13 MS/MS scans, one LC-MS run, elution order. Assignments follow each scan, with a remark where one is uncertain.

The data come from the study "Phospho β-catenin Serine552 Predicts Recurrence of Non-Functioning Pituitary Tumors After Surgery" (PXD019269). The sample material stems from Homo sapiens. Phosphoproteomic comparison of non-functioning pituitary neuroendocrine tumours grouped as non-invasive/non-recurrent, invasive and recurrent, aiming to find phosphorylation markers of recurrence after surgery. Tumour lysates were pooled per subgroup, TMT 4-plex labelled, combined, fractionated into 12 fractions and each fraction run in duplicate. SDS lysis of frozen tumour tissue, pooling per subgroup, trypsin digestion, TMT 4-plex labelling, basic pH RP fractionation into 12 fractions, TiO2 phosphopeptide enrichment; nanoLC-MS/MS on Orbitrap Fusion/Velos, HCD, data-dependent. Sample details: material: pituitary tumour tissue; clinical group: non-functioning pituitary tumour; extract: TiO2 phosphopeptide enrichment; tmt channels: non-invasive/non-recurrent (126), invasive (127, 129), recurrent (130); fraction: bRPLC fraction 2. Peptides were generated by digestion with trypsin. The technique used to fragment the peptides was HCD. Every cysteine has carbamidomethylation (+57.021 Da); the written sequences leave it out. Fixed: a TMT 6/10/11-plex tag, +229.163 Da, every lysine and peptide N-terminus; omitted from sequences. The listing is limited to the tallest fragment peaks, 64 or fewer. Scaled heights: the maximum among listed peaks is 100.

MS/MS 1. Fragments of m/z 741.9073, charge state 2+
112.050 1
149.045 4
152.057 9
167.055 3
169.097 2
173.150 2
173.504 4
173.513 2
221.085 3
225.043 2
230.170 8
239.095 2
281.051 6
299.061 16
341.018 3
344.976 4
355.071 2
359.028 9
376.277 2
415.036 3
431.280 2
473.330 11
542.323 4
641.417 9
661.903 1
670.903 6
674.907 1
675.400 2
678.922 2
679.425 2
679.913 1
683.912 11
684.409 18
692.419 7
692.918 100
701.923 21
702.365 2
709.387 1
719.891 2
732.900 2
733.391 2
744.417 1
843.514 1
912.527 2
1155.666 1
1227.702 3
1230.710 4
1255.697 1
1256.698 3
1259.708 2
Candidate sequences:
1) SRS(ph)TTPAPK	0.45
2) S(ph)RSTTPAPK	0.40
3) SRSTT(ph)PAPK	0.05
Fragment annotation (top candidate): 169.10: PA internal, 230.17: whole tag, 376.28: y1, 473.33: y2, 542.32: b3-H3PO4, 641.42: y4, 692.92: prec-H3PO4^2+, 732.90: prec-H2O^2+, 733.39: prec-NH3^2+, 744.42: b5-H3PO4, 843.51: y6, 912.53: b7-H3PO4

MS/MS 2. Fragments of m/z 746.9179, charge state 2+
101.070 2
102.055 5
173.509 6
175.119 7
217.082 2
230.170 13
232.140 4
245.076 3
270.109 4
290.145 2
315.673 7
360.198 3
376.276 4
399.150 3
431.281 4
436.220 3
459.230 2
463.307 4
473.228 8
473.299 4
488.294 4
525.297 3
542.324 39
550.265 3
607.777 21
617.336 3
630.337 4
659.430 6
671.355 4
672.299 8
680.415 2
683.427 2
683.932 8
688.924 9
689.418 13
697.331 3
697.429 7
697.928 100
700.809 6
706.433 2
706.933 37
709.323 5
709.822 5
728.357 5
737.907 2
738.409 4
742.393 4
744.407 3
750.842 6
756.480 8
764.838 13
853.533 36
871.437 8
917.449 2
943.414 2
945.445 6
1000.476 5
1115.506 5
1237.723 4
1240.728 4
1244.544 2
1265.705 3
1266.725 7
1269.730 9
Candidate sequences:
1) SRS(ph)PPPVSK	0.98
Fragment annotation: 230.17: whole tag, 376.28: y1, 463.31: y2, 473.30: b2, 542.32: b3-H3PO4, 659.43: y4, 697.93: prec-H3PO4^2+, 737.91: prec-H2O^2+, 738.41: prec-NH3^2+, 756.48: y5, 853.53: y6

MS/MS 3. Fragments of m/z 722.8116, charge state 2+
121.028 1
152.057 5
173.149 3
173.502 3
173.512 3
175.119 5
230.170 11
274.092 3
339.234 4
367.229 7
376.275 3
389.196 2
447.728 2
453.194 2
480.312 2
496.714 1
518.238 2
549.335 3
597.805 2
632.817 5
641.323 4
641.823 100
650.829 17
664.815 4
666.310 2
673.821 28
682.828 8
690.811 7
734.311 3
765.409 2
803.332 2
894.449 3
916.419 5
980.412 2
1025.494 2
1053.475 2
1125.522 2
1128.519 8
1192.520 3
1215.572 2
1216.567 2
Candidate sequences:
1) HLS(ph)SEEMM(ox)R	0.85
2) HLS(ph)SEEM(ox)MR	0.05
Fragment annotation (top candidate): 175.12: y1, 230.17: whole tag, 339.23: a1, 367.23: b1, 389.20: y3-CH4SO, 447.73: b6-H3PO4^2+, 453.19: y3, 480.31: b2, 496.71: b6^2+, 518.24: y4-CH4SO, 549.34: b3-H3PO4, 673.82: prec-H3PO4^2+, 690.81: prec-CH4SO^2+, 734.31: y6-CH4SO, 765.41: b5-H3PO4, 894.45: b6-H3PO4, 980.41: y8-H3PO4, 1025.49: b7-H3PO4

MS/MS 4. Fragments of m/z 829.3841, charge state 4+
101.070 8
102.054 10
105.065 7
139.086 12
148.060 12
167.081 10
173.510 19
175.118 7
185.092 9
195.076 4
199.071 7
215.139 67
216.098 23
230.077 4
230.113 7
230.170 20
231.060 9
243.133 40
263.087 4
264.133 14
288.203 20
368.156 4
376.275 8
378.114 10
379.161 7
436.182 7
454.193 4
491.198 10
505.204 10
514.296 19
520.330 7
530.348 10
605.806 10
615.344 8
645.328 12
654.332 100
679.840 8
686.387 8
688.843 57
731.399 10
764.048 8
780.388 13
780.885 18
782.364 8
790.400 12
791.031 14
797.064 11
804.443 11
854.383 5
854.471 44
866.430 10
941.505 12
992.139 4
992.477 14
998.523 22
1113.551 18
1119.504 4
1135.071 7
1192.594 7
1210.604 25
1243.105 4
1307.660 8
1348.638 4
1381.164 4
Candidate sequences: no reliable match

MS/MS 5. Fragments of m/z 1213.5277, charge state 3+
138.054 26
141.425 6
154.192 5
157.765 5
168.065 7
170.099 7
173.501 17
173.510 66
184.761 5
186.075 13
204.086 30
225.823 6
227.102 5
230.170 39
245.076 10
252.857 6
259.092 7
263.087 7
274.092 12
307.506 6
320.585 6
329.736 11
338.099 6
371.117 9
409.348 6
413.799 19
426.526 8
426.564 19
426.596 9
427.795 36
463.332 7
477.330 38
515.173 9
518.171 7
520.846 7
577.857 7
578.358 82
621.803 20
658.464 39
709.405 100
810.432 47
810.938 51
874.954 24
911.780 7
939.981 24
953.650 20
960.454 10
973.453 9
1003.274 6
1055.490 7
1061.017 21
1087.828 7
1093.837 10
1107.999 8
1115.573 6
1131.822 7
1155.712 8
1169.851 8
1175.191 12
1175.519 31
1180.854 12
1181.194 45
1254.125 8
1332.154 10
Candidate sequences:
1) AKPVVSDFDSDEEQDEREQS(ph)EGSGTDDE	0.40
2) AKPVVSDFDSDEEQDEREQSEGS(ph)GTDDE	0.25
3) AKPVVSDFDSDEEQDEREQSEGSGT(ph)DDE	0.25
Fragment annotation (top candidate): 230.17: whole tag, 245.08: y2-H2O, 259.09: EE internal, 263.09: y2, 329.74: b2^2+, 427.80: b4^2+, 477.33: b5^2+, 518.17: y5-H2O, 520.85: b6^2+, 578.36: b7^2+, 658.46: b2, 709.41: b9^2+, 810.43: b11^2+, 810.94: b11^2+ M+1, 874.95: b12^2+, 953.65: b5, 1061.02: b15^2+, 1155.71: b7, 1180.85: prec-H3PO4^3+, 1181.19: prec-H3PO4^3+ M+1, 1332.15: b19^2+

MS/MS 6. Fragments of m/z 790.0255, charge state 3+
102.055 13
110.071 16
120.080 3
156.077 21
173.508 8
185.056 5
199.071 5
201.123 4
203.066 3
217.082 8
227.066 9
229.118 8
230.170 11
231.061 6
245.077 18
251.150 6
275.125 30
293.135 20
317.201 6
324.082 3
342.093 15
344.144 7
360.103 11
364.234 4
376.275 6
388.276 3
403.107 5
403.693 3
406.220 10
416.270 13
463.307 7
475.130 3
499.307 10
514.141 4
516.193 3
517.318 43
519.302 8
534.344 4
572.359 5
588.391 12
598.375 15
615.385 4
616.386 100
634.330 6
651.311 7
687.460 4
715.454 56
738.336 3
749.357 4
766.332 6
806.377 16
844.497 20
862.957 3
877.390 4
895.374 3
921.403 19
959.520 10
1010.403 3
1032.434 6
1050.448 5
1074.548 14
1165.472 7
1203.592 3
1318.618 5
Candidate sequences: no peptide assigned

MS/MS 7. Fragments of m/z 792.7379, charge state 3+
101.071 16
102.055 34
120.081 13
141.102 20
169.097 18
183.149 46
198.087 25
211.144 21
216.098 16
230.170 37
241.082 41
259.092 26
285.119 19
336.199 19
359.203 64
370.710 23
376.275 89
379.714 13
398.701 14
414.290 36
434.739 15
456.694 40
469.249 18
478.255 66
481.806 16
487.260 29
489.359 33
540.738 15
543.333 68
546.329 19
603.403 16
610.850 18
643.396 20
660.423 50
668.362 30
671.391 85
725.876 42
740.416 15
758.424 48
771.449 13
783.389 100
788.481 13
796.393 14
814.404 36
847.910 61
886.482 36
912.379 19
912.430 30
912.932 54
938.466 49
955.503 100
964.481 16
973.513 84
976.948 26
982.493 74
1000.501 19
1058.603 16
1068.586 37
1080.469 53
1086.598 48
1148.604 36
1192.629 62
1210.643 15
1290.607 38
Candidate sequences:
1) ALEQSQSLPLPAPTSTS(ph)PSR	0.75
2) ALEQSQSLPLPAPTS(ph)TSPSR	0.15
3) ALEQSQSLPLPAPTST(ph)SPSR	0.05
Fragment annotation (top candidate): 101.07: imm Q, 102.06: imm E, 141.10: PA-CO internal, 169.10: PA internal, 183.15: LP-CO internal, 198.09: QS-H2O internal, 211.14: LP internal, 216.10: QS internal, 230.17: whole tag, 359.20: y3, 414.29: b2, 456.69: y8^2+, 540.74: y10^2+, 543.33: b3, 643.40: a4, 671.39: b4, 740.42: b5-H2O, 758.42: b5, 814.40: y8-H3PO4, 886.48: b6, 912.38: y8, 955.50: b7-H2O, 973.51: b7, 982.49: y10-H3PO4, 1058.60: a8, 1068.59: b8-H2O, 1080.47: y10, 1086.60: b8, 1192.63: y12-H3PO4, 1290.61: y12

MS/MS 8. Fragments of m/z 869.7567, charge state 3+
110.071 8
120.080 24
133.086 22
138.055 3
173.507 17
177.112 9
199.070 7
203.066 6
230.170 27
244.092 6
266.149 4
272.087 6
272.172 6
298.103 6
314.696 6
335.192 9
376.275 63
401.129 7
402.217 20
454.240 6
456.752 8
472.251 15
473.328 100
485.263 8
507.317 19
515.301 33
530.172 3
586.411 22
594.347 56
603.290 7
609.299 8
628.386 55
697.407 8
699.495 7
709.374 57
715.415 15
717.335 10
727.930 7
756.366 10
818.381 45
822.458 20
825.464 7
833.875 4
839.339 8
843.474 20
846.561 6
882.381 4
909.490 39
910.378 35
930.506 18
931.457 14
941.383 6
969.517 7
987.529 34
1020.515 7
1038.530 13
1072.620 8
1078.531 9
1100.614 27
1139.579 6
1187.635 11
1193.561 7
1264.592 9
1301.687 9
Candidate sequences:
1) GDIISQSGLSNS(ph)TESLDSMK	0.90
Fragment annotation: 203.07: DS internal, 230.17: whole tag, 376.28: y1, 402.22: b2, 507.32: y2, 515.30: b3, 594.35: y3, 628.39: b4, 697.41: b5-H2O, 709.37: y4, 715.42: b5, 822.46: y5, 825.46: b6-H2O, 843.47: b6, 909.49: y6, 930.51: b7, 969.52: b8-H2O, 987.53: b8, 1020.52: y7-H2O, 1038.53: y7, 1072.62: a9, 1100.61: b9, 1139.58: y8, 1187.64: b10, 1301.69: b11

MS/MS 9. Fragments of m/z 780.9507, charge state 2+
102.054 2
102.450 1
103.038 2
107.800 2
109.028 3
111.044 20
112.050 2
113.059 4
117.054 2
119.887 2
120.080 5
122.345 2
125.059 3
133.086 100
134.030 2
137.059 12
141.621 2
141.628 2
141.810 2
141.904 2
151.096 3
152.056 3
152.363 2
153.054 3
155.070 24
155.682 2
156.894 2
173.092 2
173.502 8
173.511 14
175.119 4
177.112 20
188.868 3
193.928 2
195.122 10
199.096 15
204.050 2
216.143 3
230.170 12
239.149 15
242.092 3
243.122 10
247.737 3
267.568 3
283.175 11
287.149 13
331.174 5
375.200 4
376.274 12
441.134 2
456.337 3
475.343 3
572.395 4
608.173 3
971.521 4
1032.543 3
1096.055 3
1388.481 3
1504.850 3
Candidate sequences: unknown

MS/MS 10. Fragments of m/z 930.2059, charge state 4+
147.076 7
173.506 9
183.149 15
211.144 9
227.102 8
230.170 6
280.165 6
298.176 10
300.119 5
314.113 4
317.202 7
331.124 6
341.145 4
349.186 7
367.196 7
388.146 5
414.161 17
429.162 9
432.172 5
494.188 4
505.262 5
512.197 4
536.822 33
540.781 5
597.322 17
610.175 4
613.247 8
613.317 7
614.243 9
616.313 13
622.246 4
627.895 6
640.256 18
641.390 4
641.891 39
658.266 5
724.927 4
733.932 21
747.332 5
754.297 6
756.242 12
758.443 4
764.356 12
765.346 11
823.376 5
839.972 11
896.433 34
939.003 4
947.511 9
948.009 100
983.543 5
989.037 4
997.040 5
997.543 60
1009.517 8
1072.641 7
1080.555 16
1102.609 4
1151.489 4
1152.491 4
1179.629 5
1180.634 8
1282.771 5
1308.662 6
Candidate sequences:
1) SPSDVKPLPSPDTDVPLSSVEIENPETS(ph)DQ	0.80
2) SPSDVKPLPSPDTDVPLSSVEIENPET(ph)SDQ	0.05
Fragment annotation (top candidate): 147.08: y1, 183.15: PL-CO internal, 211.14: PL internal, 227.10: PE internal, 230.17: whole tag, 280.17: LPS-H2O internal, 298.18: LPS internal, 300.12: PSD internal, 317.20: b1, 331.12: y3-H3PO4, 341.15: ENP internal, 429.16: PDTD internal, 432.17: y4-H3PO4, 536.82: b6^2+, 610.18: PETS(ph)D internal, 613.25: PSPDTD internal, 613.32: PLSSVE internal, 616.31: b4, 641.89: b8^2+, 658.27: y6-H3PO4, 724.93: b10-H2O^2+, 733.93: b10^2+, 756.24: y6, 839.97: b12^2+, 939.00: b14-H2O^2+, 948.01: b14^2+, 989.04: b15-NH3^2+, 997.54: b15^2+, 1072.64: b6, 1102.61: b17^2+, 1180.63: b19-H2O^2+, 1282.77: b8

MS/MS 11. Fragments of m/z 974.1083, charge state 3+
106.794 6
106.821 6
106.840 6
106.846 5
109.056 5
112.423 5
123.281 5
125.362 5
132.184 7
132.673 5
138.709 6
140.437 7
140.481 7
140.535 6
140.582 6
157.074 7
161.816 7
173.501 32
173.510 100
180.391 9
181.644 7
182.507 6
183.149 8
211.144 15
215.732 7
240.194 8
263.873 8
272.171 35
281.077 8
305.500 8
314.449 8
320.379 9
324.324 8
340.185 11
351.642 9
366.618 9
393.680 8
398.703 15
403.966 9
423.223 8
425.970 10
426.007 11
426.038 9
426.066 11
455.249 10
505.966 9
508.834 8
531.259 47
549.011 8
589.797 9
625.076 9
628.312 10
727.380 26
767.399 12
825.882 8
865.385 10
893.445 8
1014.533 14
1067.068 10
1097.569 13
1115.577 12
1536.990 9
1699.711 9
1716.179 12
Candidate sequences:
1) EGDPVSLSTPLETEFGS(ph)PSELS(ph)PR	0.80
2) EGDPVSLSTPLETEFGS(ph)PS(ph)ELSPR	0.05
Fragment annotation (top candidate): 272.17: y2, 340.19: PLE internal, 531.26: b3, 628.31: b4, 727.38: b5, 767.40: y7-H3PO4, 865.39: y7, 1014.53: b8, 1097.57: b9-H2O, 1115.58: b9

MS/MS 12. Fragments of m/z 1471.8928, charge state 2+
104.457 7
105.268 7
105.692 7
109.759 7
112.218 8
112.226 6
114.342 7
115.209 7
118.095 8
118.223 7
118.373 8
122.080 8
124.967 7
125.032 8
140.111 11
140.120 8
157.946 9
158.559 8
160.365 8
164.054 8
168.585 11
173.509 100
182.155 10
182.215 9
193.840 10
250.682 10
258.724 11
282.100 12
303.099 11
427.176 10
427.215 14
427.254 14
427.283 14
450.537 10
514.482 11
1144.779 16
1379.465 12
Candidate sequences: unknown

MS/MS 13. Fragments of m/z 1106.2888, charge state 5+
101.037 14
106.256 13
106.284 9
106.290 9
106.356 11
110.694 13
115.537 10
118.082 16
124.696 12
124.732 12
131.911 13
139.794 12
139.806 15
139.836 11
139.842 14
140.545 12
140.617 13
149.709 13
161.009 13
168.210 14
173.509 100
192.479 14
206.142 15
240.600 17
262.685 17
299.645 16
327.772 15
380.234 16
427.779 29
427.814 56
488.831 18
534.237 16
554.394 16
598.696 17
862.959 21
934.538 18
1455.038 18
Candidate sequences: no peptide assigned